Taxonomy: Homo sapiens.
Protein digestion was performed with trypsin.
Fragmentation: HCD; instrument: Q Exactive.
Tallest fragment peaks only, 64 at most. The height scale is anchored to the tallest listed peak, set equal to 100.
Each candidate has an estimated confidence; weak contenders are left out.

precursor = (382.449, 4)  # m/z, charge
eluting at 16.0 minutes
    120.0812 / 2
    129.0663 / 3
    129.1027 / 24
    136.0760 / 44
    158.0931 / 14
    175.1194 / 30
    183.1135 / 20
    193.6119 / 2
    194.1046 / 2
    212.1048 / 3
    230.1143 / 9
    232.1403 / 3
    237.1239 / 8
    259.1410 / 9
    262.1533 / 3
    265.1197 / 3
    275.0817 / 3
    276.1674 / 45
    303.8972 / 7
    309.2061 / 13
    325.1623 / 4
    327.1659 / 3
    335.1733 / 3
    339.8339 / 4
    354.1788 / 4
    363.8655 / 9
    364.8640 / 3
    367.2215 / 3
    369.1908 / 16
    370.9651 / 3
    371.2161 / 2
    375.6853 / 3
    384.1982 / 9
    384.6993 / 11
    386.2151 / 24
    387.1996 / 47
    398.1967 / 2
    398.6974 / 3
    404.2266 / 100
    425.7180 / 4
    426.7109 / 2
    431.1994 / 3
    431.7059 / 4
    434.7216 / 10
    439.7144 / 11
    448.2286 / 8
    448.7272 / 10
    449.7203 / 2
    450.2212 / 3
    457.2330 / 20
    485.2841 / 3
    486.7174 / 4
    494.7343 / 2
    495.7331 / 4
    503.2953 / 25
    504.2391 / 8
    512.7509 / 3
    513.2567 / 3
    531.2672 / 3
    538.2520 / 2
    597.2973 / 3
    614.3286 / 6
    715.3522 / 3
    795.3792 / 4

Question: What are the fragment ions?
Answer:
- y1 +R, 175.1194
- y2 +T, 276.1674
- y3 +Q, 404.2266
- y4 +V, 503.2953
- b2 2+ +KK, 129.1027
- b4 +NC[Carbamidomethyl], 531.2672
- b6 +TY, 795.3792
- b6 2+, 398.1967
- b7 2+ +T, 448.7272
- b8 2+ +Q, 512.7509
- y1-NH3, 158.0931
- y2-NH3, 259.1410
- y3-H2O, 386.2151
- y3-NH3, 387.1996
- y3-H2O 2+, 193.6119
- y3-NH3 2+, 194.1046
- y4-H2O, 485.2841
- y5-NH3, 614.3286
- b4-H2O, 513.2567
- b7-H2O 2+, 439.7144
- b8-NH3 2+, 504.2391
- TQ-H2O internal, 212.1048
- TQ internal, 230.1143
- TY-CO internal, 237.1239
- TY internal, 265.1197
- NC[Carbamidomethyl] internal, 275.0817
- imm Y, 136.0760

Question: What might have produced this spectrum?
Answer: {"KKNC[Carbamidomethyl]TYTQVQTR": "firm"}

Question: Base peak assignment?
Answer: m/z 404.2266: y3, the last 3 residues (QTR), charge 1+.

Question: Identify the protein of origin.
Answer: Transcription elongation factor A protein 1 (TCEA1, P23193), residues 268 to 279; number of other genes with the same peptide: 1.